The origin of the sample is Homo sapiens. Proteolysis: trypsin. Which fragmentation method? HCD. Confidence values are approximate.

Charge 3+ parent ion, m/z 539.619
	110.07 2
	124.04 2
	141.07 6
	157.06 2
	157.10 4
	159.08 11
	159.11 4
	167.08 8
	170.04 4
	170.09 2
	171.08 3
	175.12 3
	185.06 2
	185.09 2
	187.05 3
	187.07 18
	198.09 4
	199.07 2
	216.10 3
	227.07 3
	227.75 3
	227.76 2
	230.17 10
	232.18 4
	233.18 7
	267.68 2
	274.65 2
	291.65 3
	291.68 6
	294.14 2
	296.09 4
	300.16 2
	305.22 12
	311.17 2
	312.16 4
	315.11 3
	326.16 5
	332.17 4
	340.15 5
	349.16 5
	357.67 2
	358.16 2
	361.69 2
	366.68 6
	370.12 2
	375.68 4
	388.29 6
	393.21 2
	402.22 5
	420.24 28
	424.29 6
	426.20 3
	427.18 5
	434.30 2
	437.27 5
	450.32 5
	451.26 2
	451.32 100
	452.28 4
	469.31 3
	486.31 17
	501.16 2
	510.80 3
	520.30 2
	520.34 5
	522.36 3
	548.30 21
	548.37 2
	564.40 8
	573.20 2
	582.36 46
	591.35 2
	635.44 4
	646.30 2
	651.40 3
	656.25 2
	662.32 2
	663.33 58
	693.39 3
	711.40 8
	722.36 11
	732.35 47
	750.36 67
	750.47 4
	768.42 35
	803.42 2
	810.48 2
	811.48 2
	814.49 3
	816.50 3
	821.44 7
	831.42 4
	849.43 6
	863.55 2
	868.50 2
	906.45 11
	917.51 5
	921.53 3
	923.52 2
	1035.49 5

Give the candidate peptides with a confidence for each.
(tmtpro)-DQDSVGEMK(tmtpro)
Confidence: very strong

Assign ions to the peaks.
  451.32 y1
  582.36 y2
  291.68 y2++
  711.40 y3
  768.42 y4
  420.24 b1
  548.30 b2
  663.33 b3
  750.36 b4
  849.43 b5
  906.45 b6
  1035.49 b7
  434.30 y1-NH3
  693.39 y3-H2O
  646.30 b3-NH3
  732.35 b4-H2O
  831.42 b5-H2O
  520.30 a2
  722.36 a4
  821.44 a5
  157.10 internal VG
  159.08 internal GE-CO
  187.07 internal GE
  305.22 cleaved tag

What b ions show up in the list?
b1, b2, b3, b4, b5, b6 and b7.

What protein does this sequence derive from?
Ribosome quality control complex subunit NEMF (NEMF, O60524), residues 760 to 768.

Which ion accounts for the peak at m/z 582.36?
The signal at m/z 582.36 is annotated y2: the last 2 residues (MK), charge 1+.

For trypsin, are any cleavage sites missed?
No site was missed.